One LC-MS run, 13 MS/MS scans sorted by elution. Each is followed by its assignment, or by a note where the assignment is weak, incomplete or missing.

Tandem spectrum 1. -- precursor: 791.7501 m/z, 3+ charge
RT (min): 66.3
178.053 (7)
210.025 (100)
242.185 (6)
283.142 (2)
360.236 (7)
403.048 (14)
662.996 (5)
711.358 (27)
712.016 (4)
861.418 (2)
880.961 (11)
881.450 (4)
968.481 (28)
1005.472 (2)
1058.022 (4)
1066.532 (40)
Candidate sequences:
#1 LKPGQKPQQTYVEQC[+57.0215]LN[+0.9840]GRK (confidence 50%)
#2 LKPGQKPQETYVEQC[+57.0215]LNGRK (confidence 5%)
Neutral mass: 2372.228 Da
Peaks accounted for for the first candidate: {"360.236": "y3", "1005.472": "y8", "861.418": "y14^2+", "1066.532": "y18^2+", "711.358": "y18^3+", "242.185": "b2", "1058.022": "y18-17^2+", "283.142": "internal-PGQ"}

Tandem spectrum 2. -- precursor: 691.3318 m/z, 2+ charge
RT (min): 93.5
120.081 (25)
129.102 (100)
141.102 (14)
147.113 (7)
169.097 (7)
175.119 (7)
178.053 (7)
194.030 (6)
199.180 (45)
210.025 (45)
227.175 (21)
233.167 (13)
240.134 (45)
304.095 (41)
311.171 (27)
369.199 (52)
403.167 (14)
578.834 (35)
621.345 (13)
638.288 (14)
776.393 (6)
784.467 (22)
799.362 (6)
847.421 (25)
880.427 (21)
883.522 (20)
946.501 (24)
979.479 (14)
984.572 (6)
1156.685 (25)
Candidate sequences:
#1 DMGVVIEGPN[+0.9840]HGR (confidence 98%)
PTMs: deamidation on N10
Formula: C57H92N18O20S
Neutral mass: 1380.649 Da
Peaks accounted for: {"175.119": "y1", "369.199": "y3", "638.288": "y6", "880.427": "y8", "979.479": "y9", "304.095": "b3", "403.167": "b4"}

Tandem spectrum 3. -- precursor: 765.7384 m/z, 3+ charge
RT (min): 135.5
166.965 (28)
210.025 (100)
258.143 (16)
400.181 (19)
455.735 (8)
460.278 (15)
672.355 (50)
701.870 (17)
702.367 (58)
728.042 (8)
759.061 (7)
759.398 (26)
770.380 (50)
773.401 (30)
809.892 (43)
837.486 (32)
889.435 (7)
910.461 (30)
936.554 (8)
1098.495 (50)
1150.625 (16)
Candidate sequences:
#1 LGGGDKPLVVVDYAHTPDALEK isolated at M+1 (confidence 90%)
PTMs: none
Formula: C103H164N26O33
Neutral mass: 2294.193 Da (M+1 peak)
Peaks accounted for: {"460.278": "y4", "672.355": "y6", "773.401": "y7", "910.461": "y8", "455.735": "y8^2+", "400.181": "b5", "837.486": "b9", "936.554": "b10", "1150.625": "b12", "258.143": "y2-18", "770.380": "y14-17^2+", "759.398": "precursor-18^3+"}

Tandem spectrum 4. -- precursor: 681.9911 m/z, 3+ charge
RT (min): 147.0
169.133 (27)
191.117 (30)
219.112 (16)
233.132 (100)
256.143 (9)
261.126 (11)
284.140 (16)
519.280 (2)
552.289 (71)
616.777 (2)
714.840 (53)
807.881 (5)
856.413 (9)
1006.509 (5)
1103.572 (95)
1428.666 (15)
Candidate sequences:
#1 AFNPWPVC[+57.0215]HSTLDGESVK (confidence 45%)
#2 AFNPWPVC[+57.0215]HTSLDGESVK (confidence 40%)
The fragments do not clearly separate these candidates.
Neutral mass: 2042.951 Da
Peaks accounted for for the first candidate: {"519.280": "y5", "616.777": "y11^2+", "1428.666": "y13", "714.840": "y13^2+", "807.881": "y14^2+", "856.413": "y15^2+", "219.112": "b2", "191.117": "a2"}

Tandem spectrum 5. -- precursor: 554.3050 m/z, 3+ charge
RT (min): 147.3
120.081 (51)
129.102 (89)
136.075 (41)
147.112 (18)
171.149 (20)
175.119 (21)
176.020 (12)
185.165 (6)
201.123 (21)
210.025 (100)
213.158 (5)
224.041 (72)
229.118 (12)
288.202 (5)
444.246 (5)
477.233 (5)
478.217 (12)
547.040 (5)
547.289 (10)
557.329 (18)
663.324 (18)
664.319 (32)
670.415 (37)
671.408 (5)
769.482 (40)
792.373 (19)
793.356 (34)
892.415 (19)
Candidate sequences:
#1 SKEVLLVVESVSN[+0.9840]EK (confidence 80%)
Neutral mass: 1659.893 Da
Peaks accounted for: {"147.112": "y1", "478.217": "y4", "664.319": "y6", "793.356": "y7", "444.246": "b4", "557.329": "b5", "670.415": "b6", "769.482": "b7", "129.102": "y1-18"}

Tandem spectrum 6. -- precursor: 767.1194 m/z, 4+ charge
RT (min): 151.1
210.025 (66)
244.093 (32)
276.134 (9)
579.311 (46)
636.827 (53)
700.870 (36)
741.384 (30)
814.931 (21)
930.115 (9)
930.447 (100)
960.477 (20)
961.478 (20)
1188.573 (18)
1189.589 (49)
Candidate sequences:
#1 FQFEREGYFC[+57.0215]ADLKDSQPGRPVFNR isolated at M+2 (confidence 65%)
#2 FQFEREGYFC[+57.0215]ADLKDSRPGQPVFNR isolated at M+2 (confidence 25%)
The fragments do not clearly separate these candidates.
Neutral mass: 3064.448 Da (M+2 peak)
Peaks accounted for for the first candidate: {"579.311": "y10^2+", "636.827": "y11^2+", "700.870": "y12^2+", "814.931": "y14^2+", "930.447": "y16^2+", "930.115": "y23^3+", "276.134": "b2"}

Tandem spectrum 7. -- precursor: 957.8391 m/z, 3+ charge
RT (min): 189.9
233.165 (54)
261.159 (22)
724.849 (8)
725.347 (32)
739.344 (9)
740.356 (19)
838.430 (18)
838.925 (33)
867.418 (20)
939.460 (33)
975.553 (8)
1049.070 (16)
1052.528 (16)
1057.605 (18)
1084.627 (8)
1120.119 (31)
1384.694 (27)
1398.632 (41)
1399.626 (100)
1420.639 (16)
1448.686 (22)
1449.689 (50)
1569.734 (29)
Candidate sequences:
#1 LFENEAAFSHVLELN[+0.9840]VDGAKQNVVVK (confidence 25%)
#2 LFENEAAFSHVLELNVDGAKQNVVVK isolated at M+1 (confidence 10%)
#3 LFENEAAFSHVIELN[+0.9840]VDGAKQNVVVK (confidence 10%)
Neutral mass: 2870.495 Da
Peaks accounted for for the first candidate: {"1057.605": "y10", "975.553": "y18^2+", "1049.070": "y19^2+", "1120.119": "y21^2+", "261.159": "b2", "233.165": "a2"}

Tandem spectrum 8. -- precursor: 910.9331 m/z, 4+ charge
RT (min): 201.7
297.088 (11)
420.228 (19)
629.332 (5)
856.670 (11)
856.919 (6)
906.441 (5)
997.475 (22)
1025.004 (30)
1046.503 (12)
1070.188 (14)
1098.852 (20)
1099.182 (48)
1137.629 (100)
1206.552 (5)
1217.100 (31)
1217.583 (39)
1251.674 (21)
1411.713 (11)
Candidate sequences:
#1 TDKSAFSFQGHPEASPGPTDVAPLFDRFTDAMAK isolated at M+2 (confidence 55%)
Neutral mass: 3639.703 Da (M+2 peak)
Peaks accounted for: {"420.228": "y4", "1411.713": "y12", "1025.004": "y19^2+", "1217.100": "y23^2+", "1098.852": "y31^3+", "1206.552": "b11", "1099.182": "y31^3+ M+1"}

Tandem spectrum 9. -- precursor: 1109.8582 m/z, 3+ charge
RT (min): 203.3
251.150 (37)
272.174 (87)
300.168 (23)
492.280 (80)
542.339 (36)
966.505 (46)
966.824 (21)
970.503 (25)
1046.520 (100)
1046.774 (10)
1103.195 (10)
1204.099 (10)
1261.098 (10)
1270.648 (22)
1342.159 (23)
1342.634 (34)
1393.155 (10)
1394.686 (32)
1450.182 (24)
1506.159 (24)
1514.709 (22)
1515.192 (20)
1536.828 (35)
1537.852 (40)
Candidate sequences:
#1 WLQDTYDC[+57.0215]EVVTFTADLGQGEEVEPARAK (confidence 55%)
Neutral mass: 3326.553 Da
Peaks accounted for: {"542.339": "y5", "1270.648": "y12", "1261.098": "y23^2+", "1342.634": "y24^2+", "1393.155": "y25^2+", "1514.709": "y27^2+", "300.168": "b2", "1506.159": "y27-17^2+", "272.174": "a2"}

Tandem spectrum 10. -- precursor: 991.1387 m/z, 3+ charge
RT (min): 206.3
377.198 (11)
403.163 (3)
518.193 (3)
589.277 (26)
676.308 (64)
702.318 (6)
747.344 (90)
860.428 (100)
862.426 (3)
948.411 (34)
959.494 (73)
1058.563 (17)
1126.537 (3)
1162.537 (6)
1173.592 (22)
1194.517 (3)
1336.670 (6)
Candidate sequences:
#1 VGMDDLAAEM[+15.9949]KGGDLNYDVVIASPDAMR isolated at M+2 (confidence 85%)
#2 VGMDDLAAEM[+15.9949]KGGDLN[+0.9840]YDVVIASPDAMR isolated at M+1 (confidence 5%)
The extra dalton could be deamidation or an isotope peak.
PTMs: oxidation on M10
Formula: C124H201N33O45S3
Neutral mass: 2970.394 Da (M+2 peak)
Peaks accounted for for the first candidate: {"377.198": "y3", "589.277": "y5", "676.308": "y6", "747.344": "y7", "860.428": "y8", "959.494": "y9", "1058.563": "y10", "1173.592": "y11", "1336.670": "y12", "403.163": "b4", "518.193": "b5", "702.318": "b7"}

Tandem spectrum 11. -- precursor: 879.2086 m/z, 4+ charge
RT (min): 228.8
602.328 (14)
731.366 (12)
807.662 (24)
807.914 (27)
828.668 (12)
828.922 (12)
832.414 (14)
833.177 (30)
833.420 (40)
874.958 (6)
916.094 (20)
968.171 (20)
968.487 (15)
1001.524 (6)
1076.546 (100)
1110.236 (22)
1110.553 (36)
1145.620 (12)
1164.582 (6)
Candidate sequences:
#1 ALTPEVFAEKVEAEMVHLRGGTTTLTEAEVQR isolated at M+1 (confidence 60%)
Neutral mass: 3512.805 Da (M+1 peak)
Peaks accounted for: {"602.328": "y5", "731.366": "y6", "832.414": "y7", "1164.582": "y21^2+", "968.171": "y26^3+", "1076.546": "y29^3+", "807.662": "y29^4+", "1110.236": "y30^3+", "807.914": "y15-17^2+", "833.420": "y7 M+1"}

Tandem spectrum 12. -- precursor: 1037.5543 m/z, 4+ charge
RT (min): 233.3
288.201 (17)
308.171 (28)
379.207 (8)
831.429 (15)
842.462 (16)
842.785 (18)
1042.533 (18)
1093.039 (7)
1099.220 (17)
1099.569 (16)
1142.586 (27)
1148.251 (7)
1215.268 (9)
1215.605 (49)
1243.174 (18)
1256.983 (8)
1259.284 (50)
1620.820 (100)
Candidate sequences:
#1 VAHAGGPLGAYSEVHTLPEANLVKLPDTISFEQAAAVMLK isolated at M+2 (confidence 60%)
Neutral mass: 4146.188 Da (M+2 peak)
Peaks accounted for: {"1620.820": "y15", "1243.174": "y23^2+", "308.171": "b3", "379.207": "b4", "1093.039": "b22^2+", "1142.586": "b23^2+", "842.462": "b25^3+", "1148.251": "b33^3+"}

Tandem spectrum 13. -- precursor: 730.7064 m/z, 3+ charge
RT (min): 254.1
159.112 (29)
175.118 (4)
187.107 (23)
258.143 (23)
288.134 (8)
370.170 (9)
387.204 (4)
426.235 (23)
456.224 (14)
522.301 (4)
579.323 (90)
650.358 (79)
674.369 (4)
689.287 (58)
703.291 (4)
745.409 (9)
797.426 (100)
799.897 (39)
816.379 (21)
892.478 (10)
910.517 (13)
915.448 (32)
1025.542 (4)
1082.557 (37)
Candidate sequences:
#1 SVAFSVPTGNFGDIFAGYLAR isolated at M+1 (confidence 99%)
PTMs: none
Formula: C102H149N25O29
Neutral mass: 2189.097 Da (M+1 peak)
Peaks accounted for: {"175.118": "y1", "522.301": "y4", "579.323": "y5", "650.358": "y6", "797.426": "y7", "910.517": "y8", "1025.542": "y9", "1082.557": "y10", "799.897": "y15^2+", "187.107": "b2", "258.143": "b3", "387.204": "b4-18", "159.112": "a2", "370.170": "internal-PTGN"}

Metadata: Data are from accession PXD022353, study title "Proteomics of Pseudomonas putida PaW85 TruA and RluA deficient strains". The specimen is from Pseudomonas putida KT2440. Sample conditions: strain: PaW85 (KT2440 isogenic); material: whole cells; genotype: rluA deletion; medium: M9 glucose + casamino acids; time: mid-log phase. enzyme=trypsin. Acquisition was done on LTQ Orbitrap XL.